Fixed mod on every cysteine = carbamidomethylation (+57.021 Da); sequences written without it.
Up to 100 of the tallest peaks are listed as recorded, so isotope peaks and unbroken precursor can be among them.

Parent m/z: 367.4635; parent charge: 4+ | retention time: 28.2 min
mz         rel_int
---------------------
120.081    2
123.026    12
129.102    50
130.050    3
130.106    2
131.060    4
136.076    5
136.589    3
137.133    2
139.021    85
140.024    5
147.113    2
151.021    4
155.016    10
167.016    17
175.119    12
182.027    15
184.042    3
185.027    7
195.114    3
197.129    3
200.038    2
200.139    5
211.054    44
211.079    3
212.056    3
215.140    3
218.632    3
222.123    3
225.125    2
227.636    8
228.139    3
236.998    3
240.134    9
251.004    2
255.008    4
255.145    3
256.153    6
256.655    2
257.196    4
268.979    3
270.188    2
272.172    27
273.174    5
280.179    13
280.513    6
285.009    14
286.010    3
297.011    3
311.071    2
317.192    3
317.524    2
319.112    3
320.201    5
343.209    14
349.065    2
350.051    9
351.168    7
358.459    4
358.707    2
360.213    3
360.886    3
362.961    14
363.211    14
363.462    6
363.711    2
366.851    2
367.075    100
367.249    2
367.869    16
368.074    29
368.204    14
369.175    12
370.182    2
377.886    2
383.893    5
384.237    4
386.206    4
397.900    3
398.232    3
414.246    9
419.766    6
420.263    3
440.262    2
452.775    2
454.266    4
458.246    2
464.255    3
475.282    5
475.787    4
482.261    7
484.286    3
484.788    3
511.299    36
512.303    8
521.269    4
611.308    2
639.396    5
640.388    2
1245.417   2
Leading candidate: EKEIEAKKPAAPR
Confidence: almost certain
Other possibilities: none found
PTMs: none
Formula: C64H111N19O20
Calculated monoisotopic mass: 1465.8253 Da
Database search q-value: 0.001
Observed mass: 1465.825 Da
Order taken from the database: E1-E3, A6-K7
Matched peaks: y1 +R = 175.12, y2 +P = 272.17, y2^2+ = 136.59, y3 +A = 343.21, y4 +A = 414.25, y5 +P = 511.30, y5^2+ = 256.15, y6 +K = 639.40, y6^2+ = 320.20, y8^2+ +AK = 419.77, y8^3+ = 280.18, y9^2+ +E = 484.29, y10^3+ +I = 360.89, y2-NH3 = 255.15, y9-H2O^2+ = 475.28, b2-H2O = 240.13, b3-H2O = 369.18, b4-H2O = 482.26, b5-H2O = 611.31, prec-H2O^4+ = 362.96, y5^2+ M+1 = 256.66, y2 M+1 = 273.17, y8^3+ M+1 = 280.51, prec-H2O^4+ M+1 = 363.21, prec-H2O^4+ M+2 = 363.46, prec-H2O^4+ M+3 = 363.71, b3-H2O M+1 = 370.18, y9-H2O^2+ M+1 = 475.79, y9^2+ M+1 = 484.79, y5 M+1 = 512.30

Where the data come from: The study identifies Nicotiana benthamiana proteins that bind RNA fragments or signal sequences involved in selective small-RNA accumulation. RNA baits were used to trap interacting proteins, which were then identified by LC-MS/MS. Conditions of this sample: organism: Nicotiana benthamiana. Proteins were subjected to digestion with trypsin. The spectra come from Orbitrap Exploris 480, and fragmentation was by HCD.